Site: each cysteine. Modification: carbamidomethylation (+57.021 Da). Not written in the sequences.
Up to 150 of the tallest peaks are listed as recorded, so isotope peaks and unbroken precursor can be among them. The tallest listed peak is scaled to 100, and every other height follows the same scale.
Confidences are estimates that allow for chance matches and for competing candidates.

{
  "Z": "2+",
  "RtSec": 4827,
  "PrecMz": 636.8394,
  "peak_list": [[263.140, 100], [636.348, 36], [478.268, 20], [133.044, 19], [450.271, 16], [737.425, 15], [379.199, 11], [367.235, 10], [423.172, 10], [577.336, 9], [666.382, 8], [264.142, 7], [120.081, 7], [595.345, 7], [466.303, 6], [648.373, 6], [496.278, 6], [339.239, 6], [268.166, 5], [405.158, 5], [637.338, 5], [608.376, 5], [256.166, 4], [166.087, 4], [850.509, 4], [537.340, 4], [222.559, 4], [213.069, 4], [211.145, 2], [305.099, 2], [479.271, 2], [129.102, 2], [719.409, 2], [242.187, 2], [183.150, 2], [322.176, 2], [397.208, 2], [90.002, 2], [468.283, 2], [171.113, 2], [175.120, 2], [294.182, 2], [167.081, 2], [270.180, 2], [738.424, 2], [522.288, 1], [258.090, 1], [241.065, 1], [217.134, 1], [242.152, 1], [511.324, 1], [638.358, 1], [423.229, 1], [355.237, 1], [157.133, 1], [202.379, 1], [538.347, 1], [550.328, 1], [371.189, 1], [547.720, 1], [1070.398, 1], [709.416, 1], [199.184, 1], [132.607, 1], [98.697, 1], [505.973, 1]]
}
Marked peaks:
* 166.087 = y1 +F
* 263.140 = y2 +P
* 423.172 = y3 +C
* 397.208 = b4
* 496.278 = b5 +V
* 595.345 = b6 +V
* 666.382 = b7 +A
* 737.425 = b8 +A
* 850.509 = b9 +I
* 405.158 = y3-H2O
* 322.176 = b3-H2O
* 379.199 = b4-H2O
* 478.268 = b5-H2O
* 577.336 = b6-H2O
* 648.373 = b7-H2O
* 719.409 = b8-H2O
* 468.283 = a5
* 171.113 = int. LG
* 183.150 = int. PL-CO
* 211.145 = int. PL
* 242.152 = int. VAA
* 256.166 = int. GVV
* 258.090 = int. CP
* 268.166 = int. PLG
* 270.180 = int. LGV
* 355.237 = int. VAAI
* 367.235 = int. PLGV
* 466.303 = int. PLGVV
* 537.340 = int. PLGVVA
* 120.081 = immonium F
* 133.044 = immonium C(cam)
* 264.142 = y2 M+1
* 479.271 = b5-H2O M+1
* 538.347 = int. PLGVVA M+1
* 738.424 = b8 M+1
Peptide: EPLGVVAAICPF
Conf.: firm
Other contenders: none in contention
Precursor mass error: +4.6 ppm | Explained intensity: 73% | Bond coverage: 8 of 11 | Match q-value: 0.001 | Taxon: Sordaria macrospora | Observed mass: 1271.664 Da | Residues the ladder does not order: E1-G4

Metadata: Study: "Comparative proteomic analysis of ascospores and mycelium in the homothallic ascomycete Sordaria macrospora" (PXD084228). Species of origin: Sordaria macrospora. Experimental condition: genotype: wild type; medium: SWG medium. The protein sample was treated with trypsin for digestion. Mass spectrometer: Q Exactive HF. Fragmentation method: HCD.